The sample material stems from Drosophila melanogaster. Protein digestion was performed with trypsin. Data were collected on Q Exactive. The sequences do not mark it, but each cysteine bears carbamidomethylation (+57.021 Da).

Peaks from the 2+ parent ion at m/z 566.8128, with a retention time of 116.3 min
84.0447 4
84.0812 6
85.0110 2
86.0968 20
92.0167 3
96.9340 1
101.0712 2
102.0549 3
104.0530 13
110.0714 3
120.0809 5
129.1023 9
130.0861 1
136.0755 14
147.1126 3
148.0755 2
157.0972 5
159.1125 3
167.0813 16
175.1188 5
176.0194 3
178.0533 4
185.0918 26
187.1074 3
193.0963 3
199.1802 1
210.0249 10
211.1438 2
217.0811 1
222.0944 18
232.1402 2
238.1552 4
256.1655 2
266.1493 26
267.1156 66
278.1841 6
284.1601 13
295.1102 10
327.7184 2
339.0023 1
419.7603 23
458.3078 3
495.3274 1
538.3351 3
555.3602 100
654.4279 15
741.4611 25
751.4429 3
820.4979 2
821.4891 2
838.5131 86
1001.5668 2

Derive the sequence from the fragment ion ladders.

For the precursor at m/z 566.8128 in charge state 2+, the neutral mass is 1131.611 Da.

y ladder (C-terminus first), start = water + proton (19.018):
y1 175.1188: +156.1010 = R
y2 232.1402: +57.0214 = G
y4 458.3078: +226.1676 = perhaps L/I + L/I
y5 555.3602: +97.0524 = P
y6 654.4279: +99.0677 = V
y7 741.4611: +87.0332 = S
y8 838.5131: +97.0520 = P
Gap from the last y ion to MH+: 294.11 = a gap, perhaps F + M(+15.99), or M + Y

Sequence with mass gaps: <294.11>PSVP<226.1676>GR.

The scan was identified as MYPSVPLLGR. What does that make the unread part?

294.11: MY, 294.104 by calculation
226.1676: LL, 226.168 by calculation
The peptide's calculated mass is 1131.611 Da.

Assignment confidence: 99%
Assignments: 86.0968 is imm L/I, 104.0530 is imm M, 136.0755 is imm Y, 157.0972 is internal PS-CO, 159.1125 is internal SV-CO, 167.0813 is internal PS-H2O, 175.1188 is y1, 185.0918 is internal PS, 187.1074 is internal SV, 211.1438 is internal PL, 232.1402 is y2, 266.1493 is internal PSV-H2O, 267.1156 is a2, 278.1841 is y5++, 284.1601 is internal PSV, 295.1102 is b2, 327.7184 is y6++, 419.7603 is y8++, 458.3078 is y4, 538.3351 is y5-NH3, 555.3602 is y5, 654.4279 is y6, 741.4611 is y7, 820.4979 is y8-H2O, 821.4891 is y8-NH3, 838.5131 is y8